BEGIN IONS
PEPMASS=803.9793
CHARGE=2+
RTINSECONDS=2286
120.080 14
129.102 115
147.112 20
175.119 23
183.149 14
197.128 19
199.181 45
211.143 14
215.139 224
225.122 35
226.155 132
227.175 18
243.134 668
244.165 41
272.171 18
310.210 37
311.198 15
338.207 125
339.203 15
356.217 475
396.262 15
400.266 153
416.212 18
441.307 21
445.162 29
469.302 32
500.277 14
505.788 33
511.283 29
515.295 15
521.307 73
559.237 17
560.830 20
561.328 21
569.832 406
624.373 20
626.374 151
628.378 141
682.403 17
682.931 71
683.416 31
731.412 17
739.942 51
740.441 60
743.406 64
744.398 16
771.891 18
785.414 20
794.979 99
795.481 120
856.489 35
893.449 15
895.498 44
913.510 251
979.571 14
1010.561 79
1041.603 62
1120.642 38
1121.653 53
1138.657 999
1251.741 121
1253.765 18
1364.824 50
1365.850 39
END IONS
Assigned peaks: 147.112: y1 +K; 244.165: y2 +P; 400.266: y3 +R; 515.295: y4 +D; 628.378: y5 +L; 743.406: y6 +D; 856.489: y7 +L; 913.510: y8 +G; 1041.603: y9 +K; 521.307: y9++; 1138.657: y10 +P; 569.832: y10++; 1251.741: y11 +L; 626.374: y11++; 1364.824: y12 +I; 243.134: b2 +EI; 356.217: b3 +I; 469.302: b4 +L; 682.403: b12++; 129.102: y1-H2O; 226.155: y2-H2O; 895.498: y8-H2O; 1120.642: y10-H2O; 560.830: y10-H2O++; 225.122: b2-H2O; 338.207: b3-H2O; 215.139: a2; 441.307: a4; 794.979: p-H2O++; 183.149: internal LP-CO; 199.181: internal II-CO; 211.143: internal LP; 227.175: internal II; 396.262: internal LPKG; 511.283: internal PKGLD; 624.373: internal PKGLDL; 561.328: y10-H2O++ iso1; 795.481: p-H2O++ iso1; 1121.653: y10-H2O iso1
Peptide matches:
  EIILPKGLDLDRPK	0.99
Modifications: none
Formula: C73H127N19O21
Observed mass: 1605.944 Da
Order not shown by the fragments: E1-I2

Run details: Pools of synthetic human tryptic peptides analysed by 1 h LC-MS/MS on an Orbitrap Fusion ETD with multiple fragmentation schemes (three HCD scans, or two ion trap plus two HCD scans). Experimental condition: run type: standard. Fragmentation mode: HCD. Sample: chemically synthesised peptides.